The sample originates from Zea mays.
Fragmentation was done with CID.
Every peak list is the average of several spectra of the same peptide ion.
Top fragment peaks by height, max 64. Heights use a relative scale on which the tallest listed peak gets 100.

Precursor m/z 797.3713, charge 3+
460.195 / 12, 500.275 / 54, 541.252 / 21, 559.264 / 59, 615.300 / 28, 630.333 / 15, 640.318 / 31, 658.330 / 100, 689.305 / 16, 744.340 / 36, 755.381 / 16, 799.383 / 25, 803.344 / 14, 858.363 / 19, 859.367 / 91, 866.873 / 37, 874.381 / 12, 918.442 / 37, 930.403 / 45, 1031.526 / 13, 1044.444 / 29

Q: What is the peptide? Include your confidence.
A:
* VTGTAEVPYLADENADEDPDLR	almost certain

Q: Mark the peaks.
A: 500.28 -> y4, 541.25 -> b6-H2O, 559.26 -> b6, 615.30 -> y5, 630.33 -> a7, 640.32 -> b7-H2O, 658.33 -> b7, 689.31 -> internal PYLADE, 744.34 -> y6, 755.38 -> b8, 858.36 -> y15-NH3^2, 859.37 -> y7, 866.87 -> y15^2, 918.44 -> b9, 930.40 -> y8, 1031.53 -> b10, 1044.44 -> y9